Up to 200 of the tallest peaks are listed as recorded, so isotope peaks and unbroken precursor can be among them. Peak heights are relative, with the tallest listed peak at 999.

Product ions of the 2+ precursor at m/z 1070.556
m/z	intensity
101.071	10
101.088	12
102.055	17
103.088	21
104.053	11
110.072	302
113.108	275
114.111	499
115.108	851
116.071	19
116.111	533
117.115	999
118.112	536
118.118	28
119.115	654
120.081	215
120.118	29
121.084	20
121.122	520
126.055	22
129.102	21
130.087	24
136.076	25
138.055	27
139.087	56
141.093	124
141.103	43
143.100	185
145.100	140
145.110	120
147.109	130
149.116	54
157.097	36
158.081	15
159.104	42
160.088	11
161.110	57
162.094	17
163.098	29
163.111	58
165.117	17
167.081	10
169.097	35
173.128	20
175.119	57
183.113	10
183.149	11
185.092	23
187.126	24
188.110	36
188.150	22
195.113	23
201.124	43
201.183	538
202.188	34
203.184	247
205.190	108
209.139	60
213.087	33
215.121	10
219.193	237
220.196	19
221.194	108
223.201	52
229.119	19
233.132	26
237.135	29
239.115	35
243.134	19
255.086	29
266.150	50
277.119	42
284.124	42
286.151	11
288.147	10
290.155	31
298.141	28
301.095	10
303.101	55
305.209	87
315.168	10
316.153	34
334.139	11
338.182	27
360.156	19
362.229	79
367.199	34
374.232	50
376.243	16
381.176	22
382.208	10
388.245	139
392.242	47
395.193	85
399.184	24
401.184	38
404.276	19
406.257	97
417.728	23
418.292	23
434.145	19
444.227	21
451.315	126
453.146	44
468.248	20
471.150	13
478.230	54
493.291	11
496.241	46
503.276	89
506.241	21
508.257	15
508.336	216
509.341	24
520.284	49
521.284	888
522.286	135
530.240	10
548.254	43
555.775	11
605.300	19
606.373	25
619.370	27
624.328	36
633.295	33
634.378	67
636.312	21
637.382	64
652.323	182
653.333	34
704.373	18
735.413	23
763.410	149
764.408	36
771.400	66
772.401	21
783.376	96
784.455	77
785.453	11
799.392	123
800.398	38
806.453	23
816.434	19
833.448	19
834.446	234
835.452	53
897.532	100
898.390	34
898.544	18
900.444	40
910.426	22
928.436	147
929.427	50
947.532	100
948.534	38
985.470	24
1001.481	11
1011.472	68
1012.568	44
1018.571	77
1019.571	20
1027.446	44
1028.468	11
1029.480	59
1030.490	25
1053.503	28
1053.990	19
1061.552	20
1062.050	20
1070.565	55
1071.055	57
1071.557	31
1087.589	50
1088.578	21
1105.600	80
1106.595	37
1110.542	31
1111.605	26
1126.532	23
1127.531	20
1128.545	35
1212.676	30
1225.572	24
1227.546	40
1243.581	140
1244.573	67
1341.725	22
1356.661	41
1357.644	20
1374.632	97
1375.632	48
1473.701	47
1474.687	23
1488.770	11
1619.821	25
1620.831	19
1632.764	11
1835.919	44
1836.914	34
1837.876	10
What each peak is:
102.055: imm E
104.053: imm M
113.108: reporter ion
114.111: reporter ion
115.108: reporter ion
116.111: reporter ion
117.115: reporter ion
118.112: reporter ion
118.118: reporter ion
119.115: reporter ion
120.118: reporter ion
121.122: reporter ion
305.209: whole tag
334.139: int(FEG)
406.257: b1
451.315: y1
493.291: a2
503.276: b2-H2O
508.336: y2
509.341: y2 13C
521.284: b2
522.286: b2 13C
619.370: y3-H2O
624.328: a3
637.382: y3
652.323: b3
653.333: b3 13C
771.400: a4
772.401: a4 13C
784.455: y4
785.453: y4 13C
799.392: b4
800.398: b4 13C
897.532: y5
900.444: a5
910.426: b5-H2O
928.436: b5
1001.481: a6
1011.472: b6-H2O
1012.568: y6
1029.480: b6
1030.490: b6 13C
1061.552: precursor-H2O++
1062.050: precursor-H2O++ 13C
1110.542: b7-H2O
1128.545: b7
1212.676: y8
1225.572: b8-H2O
1243.581: b8
1341.725: y9
1356.661: b9
1488.770: y10
1619.821: y11
1620.831: y11 13C
1632.764: b11
Likeliest peptide: (itraq8)-TDMFQ(deam)TVDLFEGK(itraq8)
Conf.: secure, 99%
Close rivals: none close
Molecular formula: C82[13C]14H150N20[15N]2O30S
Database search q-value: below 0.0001
Species: Homo sapiens

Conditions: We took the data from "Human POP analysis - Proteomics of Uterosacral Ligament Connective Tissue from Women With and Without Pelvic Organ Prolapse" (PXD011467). The sample is from Homo sapiens. The study looks for proteins that differ in uterosacral ligament connective tissue between women with pelvic organ prolapse and control women. Tissue from four prolapse patients and four controls was labelled with iTRAQ, and the labelled samples were pooled and analysed together; candidates were checked by western blot. Sample conditions: material: uterosacral ligament connective tissue. Digestion of the proteins employed trypsin. The spectra were recorded on Q Exactive.